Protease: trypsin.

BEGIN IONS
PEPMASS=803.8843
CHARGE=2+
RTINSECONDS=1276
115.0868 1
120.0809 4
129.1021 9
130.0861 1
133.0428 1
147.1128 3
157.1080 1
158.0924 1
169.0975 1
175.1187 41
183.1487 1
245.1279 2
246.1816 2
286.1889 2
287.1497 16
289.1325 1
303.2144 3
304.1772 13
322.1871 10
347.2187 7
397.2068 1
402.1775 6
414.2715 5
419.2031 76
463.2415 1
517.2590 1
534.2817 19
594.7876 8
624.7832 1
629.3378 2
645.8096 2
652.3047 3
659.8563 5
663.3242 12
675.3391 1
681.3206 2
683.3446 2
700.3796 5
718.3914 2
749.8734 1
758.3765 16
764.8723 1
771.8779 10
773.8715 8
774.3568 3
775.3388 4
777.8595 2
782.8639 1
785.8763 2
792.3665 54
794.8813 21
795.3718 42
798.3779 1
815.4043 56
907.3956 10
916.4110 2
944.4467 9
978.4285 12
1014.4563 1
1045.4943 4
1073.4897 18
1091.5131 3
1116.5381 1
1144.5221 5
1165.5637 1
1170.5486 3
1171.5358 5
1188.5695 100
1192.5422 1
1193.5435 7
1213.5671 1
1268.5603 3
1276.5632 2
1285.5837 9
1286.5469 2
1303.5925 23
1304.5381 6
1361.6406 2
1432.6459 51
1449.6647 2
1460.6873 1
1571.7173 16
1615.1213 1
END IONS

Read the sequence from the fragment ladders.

Charge 2+ and m/z 803.8843 put the neutral mass of the precursor at 1605.754 Da.

Here is the y series, read from the C-terminus and starting from water plus a proton (19.018):
y1 175.1187: +156.1009 = R
y2 303.2144: +128.0957 = K
y3 463.2415: +160.0271 = C(+57.02)
y4 534.2817: +71.0402 = A
y5 663.3242: +129.0425 = E
y6 792.3665: +129.0423 = E
y7 907.3956: +115.0291 = D
y8 978.4285: +71.0329 = A
y9 1091.5131: +113.0846 = L/I
y10 1188.5695: +97.0564 = P
y11 1303.5925: +115.0230 = D
From the last y ion to the intact peptide (MH+): 303.17 = possibly F + R

b ladder (N-terminus first), start = proton (1.007):
b2 304.1772: +303.1699 = possibly F + R
b3 419.2031: +115.0259 = D
b5 629.3378: +210.1347 = possibly L/I + P
b6 700.3796: +71.0418 = A
b7 815.4043: +115.0247 = D
b8 944.4467: +129.0424 = E
b9 1073.4897: +129.0430 = E
b10 1144.5221: +71.0324 = A
b12 1432.6459: +288.1238 = possibly C(+57.02) + K
Interval from the last b ion to the full peptide (MH+ less H2O): 156.10 = R

These steps get as far as <gap 303.1699>DPLADEEAC[+57.0215]KR, leaving the gaps open. L is written for L/I.

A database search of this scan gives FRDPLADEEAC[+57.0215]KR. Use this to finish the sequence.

303.1699 = FR (calculated 303.170)
Peptide mass: 1605.757 Da (calculated).

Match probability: 0.99
Peak annotations:
1188.5695  y10
419.2031  b3
815.4043  b7
792.3665  y6
1432.6459  b12
795.3718  prec-NH3^2
175.1187  y1
1303.5925  y11
794.8813  prec-H2O^2
534.2817  y4
1073.4897  b9
287.1497  b2-NH3
304.1772  b2
978.4285  y8
663.3242  y5
907.3956  y7
944.4467  b8
1285.5837  y11-H2O
594.7876  y10^2
402.1775  b3-NH3
700.3796  b6
1171.5358  y10-NH3
1144.5221  b10
120.0809  imm(F)
775.3388  y6-NH3
1045.4943  a9
303.2144  y2
1170.5486  y10-H2O
1091.5131  y9
652.3047  y11^2
774.3568  y6-H2O
683.3446  b6-NH3
1286.5469  b11-H2O
629.3378  b5
286.1889  y2-NH3
397.2068  int. DPLA
158.0924  y1-NH3
157.1080  y1-H2O
1116.5381  a10
798.3779  b7-NH3
289.1325  int. C[+57.0215]K
133.0428  imm(C(cam))
463.2415  y3
517.2590  y4-NH3